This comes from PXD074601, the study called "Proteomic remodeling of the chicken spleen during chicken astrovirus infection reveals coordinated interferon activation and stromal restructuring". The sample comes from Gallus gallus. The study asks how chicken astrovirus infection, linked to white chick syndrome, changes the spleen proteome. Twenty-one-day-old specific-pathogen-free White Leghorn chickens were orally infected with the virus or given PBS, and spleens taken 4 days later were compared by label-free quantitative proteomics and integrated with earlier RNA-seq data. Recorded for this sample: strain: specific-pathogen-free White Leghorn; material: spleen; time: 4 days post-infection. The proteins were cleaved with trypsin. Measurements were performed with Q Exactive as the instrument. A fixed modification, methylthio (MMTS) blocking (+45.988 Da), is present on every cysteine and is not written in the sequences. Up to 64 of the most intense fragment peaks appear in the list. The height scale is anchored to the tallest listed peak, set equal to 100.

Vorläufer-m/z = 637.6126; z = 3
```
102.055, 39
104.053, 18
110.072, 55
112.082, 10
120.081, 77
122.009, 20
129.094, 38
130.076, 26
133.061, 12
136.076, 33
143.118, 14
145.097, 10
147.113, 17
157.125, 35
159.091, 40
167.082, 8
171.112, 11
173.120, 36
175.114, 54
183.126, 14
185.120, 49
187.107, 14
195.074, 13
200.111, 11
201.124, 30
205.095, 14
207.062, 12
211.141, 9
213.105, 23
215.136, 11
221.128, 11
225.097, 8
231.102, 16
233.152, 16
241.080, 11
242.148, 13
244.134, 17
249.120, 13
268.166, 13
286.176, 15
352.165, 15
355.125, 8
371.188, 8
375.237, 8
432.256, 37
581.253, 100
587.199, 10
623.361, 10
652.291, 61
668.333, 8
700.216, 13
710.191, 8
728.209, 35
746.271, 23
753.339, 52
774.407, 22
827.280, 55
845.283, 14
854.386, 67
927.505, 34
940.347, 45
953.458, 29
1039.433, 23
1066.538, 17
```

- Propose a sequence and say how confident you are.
  EENCSHVLVTTACGSLR (almost certain)

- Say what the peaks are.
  {"375.24": "y3", "432.26": "y4", "581.25": "y5", "652.29": "y6", "753.34": "y7", "854.39": "y8", "953.46": "y9", "1066.54": "y10", "845.28": "b7", "241.08": "b2-H2O", "355.13": "b3-H2O", "728.21": "b6-H2O", "827.28": "b7-H2O", "1039.43": "b9-H2O", "102.06": "a1", "201.12": "internal VT", "225.10": "internal SH", "110.07": "immonium H"}

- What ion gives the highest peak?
  m/z: 581.253 | Ion: y5 | Description: the last 5 residues (CGSLR), charge 1+

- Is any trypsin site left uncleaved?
  There are none.